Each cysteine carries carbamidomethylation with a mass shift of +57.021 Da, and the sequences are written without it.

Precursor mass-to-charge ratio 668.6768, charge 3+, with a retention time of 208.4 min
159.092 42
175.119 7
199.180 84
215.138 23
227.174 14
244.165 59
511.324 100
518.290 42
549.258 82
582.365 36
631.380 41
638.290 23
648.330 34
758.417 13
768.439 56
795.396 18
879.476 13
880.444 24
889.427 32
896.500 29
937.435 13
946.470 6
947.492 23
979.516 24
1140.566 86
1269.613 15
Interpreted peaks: y9 = 1140.57; a2 = 199.18; y4 = 549.26; immonium W = 159.09; y5 = 648.33; y15^2 = 889.43; y6 = 795.40; y10 = 1269.61; b2 = 227.17; y1 = 175.12
What it could be:
  ILNSGLHEPTFFVGMWR, 0.90
Modified residues: none
Precursor error: -0.1 ppm
Backbone bonds with an ion: 7 of 16
Source protein: Sensory box protein (PP_2258, Q88KN2)
Protein positions: 49-65
Species: Pseudomonas putida
Measured neutral mass: 2003.009 Da

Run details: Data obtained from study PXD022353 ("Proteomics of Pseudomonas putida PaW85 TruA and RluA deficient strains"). Species: Pseudomonas putida KT2440. Sample conditions: strain: PaW85 (KT2440 isogenic); material: whole cells; genotype: truA deletion; medium: M9 glucose + casamino acids; time: mid-log phase. Proteins were subjected to digestion with trypsin. Which instrument? LTQ Orbitrap XL.